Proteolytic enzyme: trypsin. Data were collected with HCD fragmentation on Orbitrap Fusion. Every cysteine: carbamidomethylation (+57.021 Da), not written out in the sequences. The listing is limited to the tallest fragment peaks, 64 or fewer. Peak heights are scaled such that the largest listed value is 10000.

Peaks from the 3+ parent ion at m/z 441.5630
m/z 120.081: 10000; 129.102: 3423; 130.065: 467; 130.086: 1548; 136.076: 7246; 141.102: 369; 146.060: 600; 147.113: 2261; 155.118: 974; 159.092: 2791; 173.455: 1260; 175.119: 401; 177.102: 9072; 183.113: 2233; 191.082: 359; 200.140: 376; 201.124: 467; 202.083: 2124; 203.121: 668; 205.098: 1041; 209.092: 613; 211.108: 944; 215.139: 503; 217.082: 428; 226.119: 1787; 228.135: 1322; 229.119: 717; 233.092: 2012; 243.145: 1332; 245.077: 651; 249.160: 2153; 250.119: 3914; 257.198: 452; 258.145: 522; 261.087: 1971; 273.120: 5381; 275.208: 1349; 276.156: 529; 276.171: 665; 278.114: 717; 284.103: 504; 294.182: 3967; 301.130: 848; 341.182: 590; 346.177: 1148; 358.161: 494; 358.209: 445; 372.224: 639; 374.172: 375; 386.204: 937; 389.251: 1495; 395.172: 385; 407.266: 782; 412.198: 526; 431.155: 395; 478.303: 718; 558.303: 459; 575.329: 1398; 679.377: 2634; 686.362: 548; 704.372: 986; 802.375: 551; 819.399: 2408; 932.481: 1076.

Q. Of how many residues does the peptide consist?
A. It has 10 residues.

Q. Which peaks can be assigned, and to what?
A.
147.113: y1 +K
275.208: y2 +K
389.251: y3 +N
575.329: y4 +W
704.372: y5 +E
819.399: y6 +D
932.481: y7 +L
228.135: b2 +LN
129.102: y1-18
130.086: y1-17
257.198: y2-18
372.224: y3-17
558.303: y4-17
686.362: y5-18
802.375: y6-17
211.108: b2-17
374.172: b3-17
200.140: a2
358.161: LDE internal
431.155: DEW internal
136.076: imm(Y)
159.092: imm(W)

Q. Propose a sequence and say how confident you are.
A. LNYLDEWNKK
How sure: almost certain

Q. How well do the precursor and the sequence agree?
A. The m/z should be 441.5628 in theory, so the error is +0.4 ppm.

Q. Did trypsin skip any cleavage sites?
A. Yes, 1: after K9.

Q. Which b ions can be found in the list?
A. b2.